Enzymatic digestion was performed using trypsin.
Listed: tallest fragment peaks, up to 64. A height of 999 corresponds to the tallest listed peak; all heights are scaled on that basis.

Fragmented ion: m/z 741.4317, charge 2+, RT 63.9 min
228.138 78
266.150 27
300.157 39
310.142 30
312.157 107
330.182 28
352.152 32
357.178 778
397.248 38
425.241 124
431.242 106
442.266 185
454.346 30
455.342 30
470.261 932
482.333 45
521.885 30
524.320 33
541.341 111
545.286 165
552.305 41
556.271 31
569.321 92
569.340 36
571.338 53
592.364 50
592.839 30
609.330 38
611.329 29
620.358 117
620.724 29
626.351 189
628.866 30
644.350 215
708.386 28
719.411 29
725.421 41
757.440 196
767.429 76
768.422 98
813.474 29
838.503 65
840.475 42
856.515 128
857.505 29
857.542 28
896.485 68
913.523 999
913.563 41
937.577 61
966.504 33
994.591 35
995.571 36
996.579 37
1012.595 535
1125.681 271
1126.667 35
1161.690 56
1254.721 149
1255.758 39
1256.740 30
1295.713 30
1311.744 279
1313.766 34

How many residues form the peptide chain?
Residue count: 13.

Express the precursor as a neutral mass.
The calculation (m/z − 1.00728) × 2 returns 1480.849 Da.

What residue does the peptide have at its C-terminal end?
Lysine (K)

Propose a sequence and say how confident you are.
{"[+57.0215]-IGELVGVLVNHFK": "90%"}

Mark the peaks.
{"228.138": "b2", "300.157": "int GEL", "357.178": "b3", "431.242": "y3", "442.266": "a4", "470.261": "b4", "545.286": "y4", "569.321": "b5", "626.351": "b6", "644.350": "y5", "725.421": "b7", "757.440": "y6", "838.503": "b8", "856.515": "y7", "896.485": "y8-NH3", "913.523": "y8", "937.577": "b9", "995.571": "y9-NH3", "996.579": "y9-NH3 13C", "1012.595": "y9", "1125.681": "y10", "1254.721": "y11", "1311.744": "y12"}

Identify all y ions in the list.
y3, y4, y5, y6, y7, y8, y9, y10, y11 and y12.

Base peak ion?
The identity of the m/z 913.523 peak is y8: the last 8 residues (GVLVNHFK), charge 1+.

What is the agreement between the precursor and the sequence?
Error +5.8 ppm vs. calculated m/z 741.4274.